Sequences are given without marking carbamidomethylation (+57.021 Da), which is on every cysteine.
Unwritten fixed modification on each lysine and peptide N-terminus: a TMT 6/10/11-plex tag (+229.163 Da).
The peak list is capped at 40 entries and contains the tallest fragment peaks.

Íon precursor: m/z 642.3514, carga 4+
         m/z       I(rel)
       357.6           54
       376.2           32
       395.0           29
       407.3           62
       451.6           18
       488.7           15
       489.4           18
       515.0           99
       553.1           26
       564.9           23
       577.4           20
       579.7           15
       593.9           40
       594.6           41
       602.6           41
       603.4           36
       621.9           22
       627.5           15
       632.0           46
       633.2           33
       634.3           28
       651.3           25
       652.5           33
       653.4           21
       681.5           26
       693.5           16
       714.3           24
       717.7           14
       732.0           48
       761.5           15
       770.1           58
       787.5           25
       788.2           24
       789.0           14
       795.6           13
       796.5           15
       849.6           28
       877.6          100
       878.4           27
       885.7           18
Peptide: ESMHVYQTVPHPGIQGSLK
Posterior probability: 99%
Bond coverage: 11 of 18; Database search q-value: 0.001; From protein: Uroporphyrinogen-III synthase (Uros, P51163); Species: Mus musculus; Specificity: one end was not made by the enzyme; Order not shown by the fragments: E1-M3, Y6-Q7, P10-H11, P12-I14, G16-S17
Annotation: b4^2 357.6, y1 376.2, b5^2 407.3, y2 489.4, y8^2 515.0, b3 577.4, y10^2 632.0, y4 633.2, y11^2 681.5, b4 714.3, y12^2 732.0, y5 761.5, b11^2 770.1, y14^2 877.6

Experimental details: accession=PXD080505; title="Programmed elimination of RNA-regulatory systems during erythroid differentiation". Species in the dataset: Homo sapiens and Mus musculus. The study asks how the CTLH (GID) ubiquitin ligase complex, directed by YPEL5, eliminates RNA-regulatory proteins during late erythropoiesis. These runs are the 12 basic reversed-phase fractions of one TMT-multiplexed proteomics experiment on sorted blood reticulocytes, apparently comparing mice deficient in UBE2H or MAEA (CTLH pathway components) with controls. The sample: material: sorted blood reticulocytes; method: TMT multiplexed, SPS-MS3 with FAIMS; fraction: BPRP fraction 08. Cleavage enzyme: trypsin. Fragmentation | CID. Fragment masses are of low resolution, good to about 0.5 m/z.